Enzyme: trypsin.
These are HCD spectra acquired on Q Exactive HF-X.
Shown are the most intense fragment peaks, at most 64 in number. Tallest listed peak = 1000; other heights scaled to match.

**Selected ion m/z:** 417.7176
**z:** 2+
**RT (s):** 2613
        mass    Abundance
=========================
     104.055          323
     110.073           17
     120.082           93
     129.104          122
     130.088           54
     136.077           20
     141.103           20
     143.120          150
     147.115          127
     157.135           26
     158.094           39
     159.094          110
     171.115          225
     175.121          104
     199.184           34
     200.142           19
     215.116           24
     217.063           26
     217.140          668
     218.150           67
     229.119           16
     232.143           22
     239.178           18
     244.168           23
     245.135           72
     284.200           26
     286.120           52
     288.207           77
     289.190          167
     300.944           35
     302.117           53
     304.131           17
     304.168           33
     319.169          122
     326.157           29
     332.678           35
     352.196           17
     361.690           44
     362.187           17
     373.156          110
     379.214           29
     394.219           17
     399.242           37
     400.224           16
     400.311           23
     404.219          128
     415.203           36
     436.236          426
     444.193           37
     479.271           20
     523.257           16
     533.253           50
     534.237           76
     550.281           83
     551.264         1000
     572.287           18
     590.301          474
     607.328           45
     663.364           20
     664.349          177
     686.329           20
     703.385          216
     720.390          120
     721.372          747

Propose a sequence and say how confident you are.
MLWDAAK
Confidence: almost certain, 99%
Runners-up: none in contention

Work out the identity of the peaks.
104.06 = immonium M; 129.10 = y1-H2O; 130.09 = y1-NH3; 147.12 = y1; 159.09 = immonium W; 200.14 = y2-H2O; 217.14 = a2; 218.15 = y2; 245.14 = b2; 289.19 = y3; 352.20 = y6²⁺; 373.16 = internal WDA; 404.22 = y4; 415.20 = internal LWD; 444.19 = internal WDAA; 572.29 = y5-H2O; 590.30 = y5; 703.39 = y6
Likely interfering peptide: IGINGFGR/2 at m/z 417.24, with 171.12 = b2; 175.12 = y1; 232.14 = y2; 284.20 = b3; 379.21 = y3; 436.24 = y4; 550.28 = y5; 663.36 = y6; 720.39 = y7